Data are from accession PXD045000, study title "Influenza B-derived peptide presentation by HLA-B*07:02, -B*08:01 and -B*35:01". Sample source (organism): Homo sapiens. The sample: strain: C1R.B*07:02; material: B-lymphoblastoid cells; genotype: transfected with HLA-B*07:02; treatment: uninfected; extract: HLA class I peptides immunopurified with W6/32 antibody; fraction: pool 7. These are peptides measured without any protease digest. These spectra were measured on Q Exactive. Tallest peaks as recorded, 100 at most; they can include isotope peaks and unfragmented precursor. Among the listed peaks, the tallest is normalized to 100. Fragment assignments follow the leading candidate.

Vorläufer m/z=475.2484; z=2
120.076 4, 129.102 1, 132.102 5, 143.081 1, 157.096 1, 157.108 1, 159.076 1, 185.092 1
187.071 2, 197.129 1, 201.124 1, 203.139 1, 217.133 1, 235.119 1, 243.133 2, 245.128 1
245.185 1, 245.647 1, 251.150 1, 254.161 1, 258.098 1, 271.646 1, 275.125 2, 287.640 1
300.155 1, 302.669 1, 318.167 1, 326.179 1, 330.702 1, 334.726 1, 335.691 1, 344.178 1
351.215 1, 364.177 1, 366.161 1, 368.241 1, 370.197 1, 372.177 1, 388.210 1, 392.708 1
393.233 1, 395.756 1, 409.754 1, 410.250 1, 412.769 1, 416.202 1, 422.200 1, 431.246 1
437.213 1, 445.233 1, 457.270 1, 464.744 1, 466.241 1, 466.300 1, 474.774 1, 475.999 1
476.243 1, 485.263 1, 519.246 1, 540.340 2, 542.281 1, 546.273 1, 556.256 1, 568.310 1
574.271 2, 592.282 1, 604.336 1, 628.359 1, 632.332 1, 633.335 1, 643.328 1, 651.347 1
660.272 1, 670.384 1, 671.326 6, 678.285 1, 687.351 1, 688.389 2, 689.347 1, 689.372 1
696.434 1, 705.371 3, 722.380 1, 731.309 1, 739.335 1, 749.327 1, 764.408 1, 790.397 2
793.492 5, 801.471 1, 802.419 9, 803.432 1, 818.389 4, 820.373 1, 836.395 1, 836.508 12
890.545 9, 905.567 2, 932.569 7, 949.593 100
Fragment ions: 132.102 -> y1+, 217.133 -> a2+, 243.133 -> y2-H2O+, 245.128 -> b2+, 300.155 -> y3-H2O+, 318.167 -> y3+, 344.178 -> y6-H2O++, 364.177 -> b3-H2O+, 392.708 -> y7-H2O++, 431.246 -> y4+, 466.241 -> p-H2O++, 519.246 -> b4+, 568.310 -> y5+, 604.336 -> a5+, 632.332 -> b5+, 687.351 -> y6-H2O+, 689.347 -> b6+, 705.371 -> y6+, 790.397 -> a7+, 802.419 -> y7+, 818.389 -> b7+
Sequence: FPHHIGEL [near certain]
Calculated monoisotopic mass: 948.4818 Da
Mass error: +0.5 ppm
Matched intensity: 16%
Species: Homo sapiens